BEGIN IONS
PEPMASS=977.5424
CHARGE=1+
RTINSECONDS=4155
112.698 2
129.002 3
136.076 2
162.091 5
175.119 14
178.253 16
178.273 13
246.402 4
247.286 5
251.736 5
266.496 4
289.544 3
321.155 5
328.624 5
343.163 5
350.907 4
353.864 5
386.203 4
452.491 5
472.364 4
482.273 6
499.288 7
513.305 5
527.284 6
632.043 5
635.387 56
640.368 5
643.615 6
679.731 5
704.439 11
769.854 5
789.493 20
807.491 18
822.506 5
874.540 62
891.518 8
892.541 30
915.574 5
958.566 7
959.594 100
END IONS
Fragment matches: 175.119 [y_1+ +R], 635.387 [y_5+], 343.163 [b_4+], 527.284 [b_6+ +AL], 640.368 [b_7+ +L], 499.288 [a_6+], 136.076 [immonium Y]
Likeliest peptide: GVADALLYR, probability 99%
Formula: C44H72N12O13; Calculated monoisotopic mass: 976.5342 Da; Error: +1.0 ppm; Matched intensity: 20%; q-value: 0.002; Source protein: Cytochrome c oxidase subunit 7A2, mitochondrial (COX7A2, P14406); Taxon: Homo sapiens; Observed mass: 976.535 Da

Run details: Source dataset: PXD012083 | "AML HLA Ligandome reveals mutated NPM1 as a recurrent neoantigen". Species: Homo sapiens. Conditions of this sample: clinical group: acute myeloid leukemia; extract: HLA-bound peptides (immunoprecipitation). Measurement was carried out with no protease digestion. Fragmented using HCD.